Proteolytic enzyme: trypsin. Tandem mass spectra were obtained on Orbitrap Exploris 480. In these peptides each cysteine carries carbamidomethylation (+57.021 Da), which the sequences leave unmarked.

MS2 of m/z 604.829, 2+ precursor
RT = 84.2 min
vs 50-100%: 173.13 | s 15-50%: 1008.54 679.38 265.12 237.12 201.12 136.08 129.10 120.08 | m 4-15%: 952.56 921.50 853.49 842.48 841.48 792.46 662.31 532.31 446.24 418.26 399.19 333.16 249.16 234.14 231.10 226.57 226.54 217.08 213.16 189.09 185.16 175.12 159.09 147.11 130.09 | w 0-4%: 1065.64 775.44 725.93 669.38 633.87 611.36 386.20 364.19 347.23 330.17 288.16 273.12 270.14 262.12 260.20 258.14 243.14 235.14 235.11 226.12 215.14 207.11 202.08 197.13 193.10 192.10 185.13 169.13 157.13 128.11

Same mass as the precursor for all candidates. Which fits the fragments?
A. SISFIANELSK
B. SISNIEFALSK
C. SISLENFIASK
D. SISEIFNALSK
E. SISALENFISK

Choose D, SISEIFNALSK.

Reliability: firm
Ions assigned: a2 (173.13), y9 (1008.54), b2 (201.12), y1-H2O (129.10), Imm-F (120.08), y6 (679.38), y7 (792.46), internal-SE (217.08), y1 (147.11), y2 (234.14), y5 (532.31), internal-SE-CO (189.09), internal-FNA (333.16), y1-NH3 (130.09), y4 (418.26), y8 (921.50), b4-H2O (399.19), internal-IFNA (446.24), y3 (347.23), internal-ISE (330.17), internal-FN (262.12), b3-H2O (270.14), y5-NH3++ (258.14), b3 (288.16), internal-NALS (386.20)
Likely co-fragmented peptide: TYVLASNLVNKFGFIK [z=3] - y2 (260.20), b2 (265.12), b3 (364.19), y5 (611.36), y7 (853.49), y8 (952.56), y9 (1065.64)